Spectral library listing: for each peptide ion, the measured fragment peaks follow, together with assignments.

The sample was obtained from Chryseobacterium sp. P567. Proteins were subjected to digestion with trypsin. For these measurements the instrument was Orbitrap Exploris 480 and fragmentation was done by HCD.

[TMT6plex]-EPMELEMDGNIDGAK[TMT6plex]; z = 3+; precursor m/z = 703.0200
110.071 21
120.081 15
136.076 14
162.092 7
173.056 8 DG internal
175.119 11
184.097 6
200.139 7
201.123 7
202.078 46
230.170 58 whole tag
243.134 10 EL internal
247.074 9 MD internal
247.129 14
253.093 9
288.083 6
325.155 8
331.217 7 a1+
343.253 8
358.107 6
359.213 35 b1+
366.179 6
376.276 65 y1+
394.197 12
414.733 34
447.313 18 y2+
456.338 14
457.278 6
471.274 13
473.329 22
504.335 100 y3+
572.323 10
584.397 20
587.305 16 b3+
588.325 22
601.337 11
619.361 98 y4+
644.395 10
646.383 11
687.407 12
687.909 26
688.354 6 a4+
699.425 7
714.420 7
716.349 95 b4+
732.445 16 y5+
743.951 9
744.449 20
756.446 8
828.453 10
829.432 43 b5+
858.003 6
858.509 14
871.468 13
930.475 10 a6+
941.547 9
958.475 67 b6+
999.530 8
1012.579 6
1089.516 9 b7+
1204.540 8 b8+
1213.623 13
1261.565 7 b9+
1375.612 9 b10+
ID confidence: 99%